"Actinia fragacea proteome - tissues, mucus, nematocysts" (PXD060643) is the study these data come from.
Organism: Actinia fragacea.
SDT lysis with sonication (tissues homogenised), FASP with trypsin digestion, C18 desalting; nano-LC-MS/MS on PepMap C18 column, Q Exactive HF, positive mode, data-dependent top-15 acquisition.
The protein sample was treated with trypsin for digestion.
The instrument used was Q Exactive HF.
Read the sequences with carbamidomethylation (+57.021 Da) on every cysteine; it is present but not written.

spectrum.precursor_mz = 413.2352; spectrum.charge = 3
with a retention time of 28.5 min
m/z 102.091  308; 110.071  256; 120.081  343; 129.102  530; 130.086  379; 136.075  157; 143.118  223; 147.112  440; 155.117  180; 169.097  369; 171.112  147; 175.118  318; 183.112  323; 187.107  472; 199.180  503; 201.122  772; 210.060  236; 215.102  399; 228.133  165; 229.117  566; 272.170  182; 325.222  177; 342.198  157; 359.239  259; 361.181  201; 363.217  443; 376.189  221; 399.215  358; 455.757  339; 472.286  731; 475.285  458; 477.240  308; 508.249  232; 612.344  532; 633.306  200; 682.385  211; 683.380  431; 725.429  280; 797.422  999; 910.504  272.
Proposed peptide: VDLINAHGASIK
Match confidence: almost certain, 99%
Elemental formula: C54H92N16O17 | Calculated monoisotopic mass: 1236.6826 Da | Matched intensity: 53% | Backbone bonds with an ion: 7 of 11 | From protein: Hemicentin-1-like (LOC116305919, A0A6P8IWL0) | Location: 845-856
Ion assignments: 797.42 is y8; 201.12 is y4-NH3++; 229.12 is internal DL; 612.34 is y6; 129.10 is y1-H2O; 187.11 is a2; 475.29 is y5; 147.11 is y1; 683.38 is y7; 215.10 is b2; 130.09 is y1-NH3; 399.22 is y8++; 455.76 is y9++; 910.50 is y9; 110.07 is imm H; 228.13 is internal IN; 342.20 is internal DLI